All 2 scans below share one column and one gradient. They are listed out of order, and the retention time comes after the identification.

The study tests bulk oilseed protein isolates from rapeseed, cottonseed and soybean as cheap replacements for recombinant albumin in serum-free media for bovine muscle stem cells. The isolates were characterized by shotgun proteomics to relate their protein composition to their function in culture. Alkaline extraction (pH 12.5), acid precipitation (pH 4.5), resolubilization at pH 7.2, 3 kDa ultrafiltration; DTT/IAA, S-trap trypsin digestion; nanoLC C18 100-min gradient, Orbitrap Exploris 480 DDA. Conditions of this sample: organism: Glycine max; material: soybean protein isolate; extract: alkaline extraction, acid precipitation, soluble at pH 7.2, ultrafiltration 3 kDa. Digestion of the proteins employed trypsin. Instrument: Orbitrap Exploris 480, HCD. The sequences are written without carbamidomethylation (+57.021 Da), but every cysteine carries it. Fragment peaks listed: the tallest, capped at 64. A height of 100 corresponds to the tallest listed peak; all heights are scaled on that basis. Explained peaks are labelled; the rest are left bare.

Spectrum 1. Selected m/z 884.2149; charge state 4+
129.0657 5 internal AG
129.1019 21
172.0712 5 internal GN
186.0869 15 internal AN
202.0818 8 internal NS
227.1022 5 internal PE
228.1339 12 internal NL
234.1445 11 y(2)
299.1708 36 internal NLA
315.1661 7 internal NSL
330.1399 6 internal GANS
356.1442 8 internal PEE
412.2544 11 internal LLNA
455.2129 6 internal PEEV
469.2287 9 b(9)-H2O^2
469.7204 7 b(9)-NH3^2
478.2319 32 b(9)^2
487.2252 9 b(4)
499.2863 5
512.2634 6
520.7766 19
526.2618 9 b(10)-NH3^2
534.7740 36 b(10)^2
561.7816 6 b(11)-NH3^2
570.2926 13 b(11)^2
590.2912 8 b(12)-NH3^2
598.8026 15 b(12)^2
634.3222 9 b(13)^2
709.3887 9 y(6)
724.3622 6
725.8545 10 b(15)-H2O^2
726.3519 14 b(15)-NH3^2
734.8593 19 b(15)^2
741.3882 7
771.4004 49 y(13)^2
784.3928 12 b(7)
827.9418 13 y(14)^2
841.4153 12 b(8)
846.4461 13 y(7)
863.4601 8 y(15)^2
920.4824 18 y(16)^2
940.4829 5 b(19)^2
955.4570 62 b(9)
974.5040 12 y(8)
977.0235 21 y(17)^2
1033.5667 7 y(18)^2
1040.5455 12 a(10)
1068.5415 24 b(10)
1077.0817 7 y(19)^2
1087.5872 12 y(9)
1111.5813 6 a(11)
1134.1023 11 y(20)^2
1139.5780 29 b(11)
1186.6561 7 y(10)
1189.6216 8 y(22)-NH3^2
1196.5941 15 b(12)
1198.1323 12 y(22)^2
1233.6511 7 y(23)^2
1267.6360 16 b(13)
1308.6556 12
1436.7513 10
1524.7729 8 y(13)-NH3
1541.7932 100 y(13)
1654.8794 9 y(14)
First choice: TNDRPSIGNLAGANSLLNALPEEVIQHTFNLKS
Confidence: 99%
Eluted at 65.3 min

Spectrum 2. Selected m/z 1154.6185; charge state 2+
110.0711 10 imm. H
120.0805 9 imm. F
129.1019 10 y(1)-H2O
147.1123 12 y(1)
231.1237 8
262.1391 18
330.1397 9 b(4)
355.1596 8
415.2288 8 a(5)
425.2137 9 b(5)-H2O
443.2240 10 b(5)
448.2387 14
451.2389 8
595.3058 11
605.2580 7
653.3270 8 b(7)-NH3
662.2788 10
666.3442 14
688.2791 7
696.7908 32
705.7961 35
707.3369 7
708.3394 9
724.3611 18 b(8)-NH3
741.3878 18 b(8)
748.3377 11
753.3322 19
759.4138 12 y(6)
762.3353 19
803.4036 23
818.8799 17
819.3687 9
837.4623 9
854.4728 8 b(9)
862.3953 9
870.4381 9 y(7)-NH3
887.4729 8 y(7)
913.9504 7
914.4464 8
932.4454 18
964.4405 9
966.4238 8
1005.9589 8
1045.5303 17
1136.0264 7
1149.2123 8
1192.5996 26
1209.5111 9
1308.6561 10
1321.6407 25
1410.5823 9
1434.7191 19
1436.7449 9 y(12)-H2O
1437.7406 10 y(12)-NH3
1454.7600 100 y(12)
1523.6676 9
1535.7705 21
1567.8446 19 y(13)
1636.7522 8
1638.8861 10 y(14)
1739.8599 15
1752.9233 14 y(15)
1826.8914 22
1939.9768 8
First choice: GANSLLNALPEEVIQHTFNLK
Confidence: 99%
Eluted at 63.9 min